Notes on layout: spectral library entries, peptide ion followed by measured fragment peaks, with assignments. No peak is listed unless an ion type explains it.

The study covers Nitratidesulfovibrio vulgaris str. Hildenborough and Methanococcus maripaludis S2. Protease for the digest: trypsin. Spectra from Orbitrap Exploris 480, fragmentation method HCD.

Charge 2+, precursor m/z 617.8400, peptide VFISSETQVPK
101.071 = 142 Imm-Q
120.081 = 782 Imm-F
129.102 = 1000 y_1-H2O
130.087 = 195 y_1-NH3
147.113 = 375 y_1
219.150 = 839 a_2
244.166 = 358 y_2
247.144 = 769 b_2
788.417 = 187 y_7
875.448 = 704 y_8
988.534 = 402 y_9
Certainty: 0.99

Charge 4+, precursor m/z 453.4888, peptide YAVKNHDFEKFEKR
110.072 = 39 Imm-H
120.081 = 98 Imm-F
136.076 = 1000 Imm-Y
143.118 = 142 AV-CO internal
171.113 = 34 AV internal
175.119 = 90 y_1
207.113 = 238 a_2
235.108 = 122 b_2
252.110 = 28 NH internal
290.167 = 40 y_4 2+
303.215 = 113 y_2
354.215 = 72 y_5 2+
409.730 = 33 y_6-H2O 2+
414.705 = 30 b_7 2+
432.256 = 84 y_3
449.230 = 75 p-NH3 4+
449.481 = 43 p-NH3 4+ iso1
450.559 = 27 y_10 3+
492.270 = 128 y_7 2+
493.258 = 166 y_11 3+
495.231 = 25 KNHD internal
526.280 = 222 y_12 3+
549.959 = 306 y_13 3+
579.326 = 185 y_4
666.823 = 73 y_10-NH3 2+
675.335 = 214 y_10 2+
707.422 = 80 y_5
730.875 = 59 y_11-NH3 2+
739.383 = 197 y_11 2+
836.465 = 40 y_6
983.531 = 33 y_7
1098.559 = 36 y_8
Certainty: 0.99

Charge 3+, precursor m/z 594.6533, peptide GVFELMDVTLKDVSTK
102.055 = 25 Imm-E
104.053 = 71 Imm-M
120.081 = 912 Imm-F
129.103 = 1000 a_2
130.087 = 28 y_1-NH3
147.113 = 84 y_1
157.098 = 211 b_2
187.109 = 35 VS internal
197.130 = 34 TL-H2O internal
215.105 = 24 DV internal
215.140 = 97 TL internal
217.138 = 89 LM-CO internal
243.135 = 74 EL internal
245.133 = 39 LM internal
247.076 = 61 MD internal
248.161 = 86 y_2
249.124 = 398 FE-CO internal
277.119 = 480 FE internal
304.167 = 82 b_3
335.194 = 98 y_3
346.145 = 30 MDV internal
360.160 = 117 LMD internal
390.205 = 162 FEL internal
433.212 = 32 b_4
434.261 = 140 y_4
446.268 = 51 y_8 2+
489.203 = 31 ELMD internal
495.797 = 150 y_9 2+
531.283 = 25 y_5-H2O
549.289 = 101 y_5
553.310 = 170 y_10 2+
618.832 = 445 y_11 2+
666.363 = 42 y_12-H2O 2+
675.373 = 772 y_12 2+
677.386 = 170 y_6
730.890 = 163 y_13-H2O 2+
739.895 = 311 y_13 2+
790.469 = 162 y_7
804.425 = 39 y_14-H2O 2+
813.430 = 330 y_14 2+
873.505 = 28 y_8-H2O
891.518 = 402 y_8
990.588 = 155 y_9
1087.605 = 28 y_10-H2O
1105.614 = 315 y_10
1236.654 = 175 y_11
1349.737 = 72 y_12
Certainty: 0.99